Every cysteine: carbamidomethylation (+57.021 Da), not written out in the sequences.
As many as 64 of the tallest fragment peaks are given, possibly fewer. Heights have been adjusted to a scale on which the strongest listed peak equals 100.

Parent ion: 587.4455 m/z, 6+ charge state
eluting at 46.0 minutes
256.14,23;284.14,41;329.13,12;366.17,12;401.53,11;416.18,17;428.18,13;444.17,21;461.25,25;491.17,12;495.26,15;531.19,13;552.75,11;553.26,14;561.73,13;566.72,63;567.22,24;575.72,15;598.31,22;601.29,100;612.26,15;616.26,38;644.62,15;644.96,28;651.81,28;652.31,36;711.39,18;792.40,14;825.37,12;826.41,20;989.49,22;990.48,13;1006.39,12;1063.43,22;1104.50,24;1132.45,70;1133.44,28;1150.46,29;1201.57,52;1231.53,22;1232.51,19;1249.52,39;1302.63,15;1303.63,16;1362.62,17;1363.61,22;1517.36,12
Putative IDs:
- (+26.02)-TYHTCTTDGSVLLIPWCSVTPDYDLHGAWK, 35%
Observed mass: 3518.629 Da
Interpreted peaks: 601.29 y10++; 1132.45 b10-H2O+; 566.72 b10-H2O++; 1201.57 y10+; 284.14 int. PW; 1249.52 b11+; 616.26 b11-H2O++; 652.31 y11++ isotope; 1150.46 b10+; 644.96 y16+++ isotope; 651.81 y11++; 461.25 y4+; 1104.50 y9+; 1063.43 b9+; 1231.53 b11-H2O+; 989.49 y8+; 598.31 y5+; 444.17 int. PWC; 826.41 y7+; 711.39 y6+; 1362.62 b12+; 1303.63 y11+ isotope; 1302.63 y11+; 575.72 b10++; 644.62 y16+++; 491.17 int. PDYD; 1006.39 b8+

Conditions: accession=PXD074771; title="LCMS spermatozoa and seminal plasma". The sample derives from Equus caballus. Conditions of this sample: material: seminal plasma. enzyme=trypsin. Spectra from Q Exactive HF, fragmentation method HCD.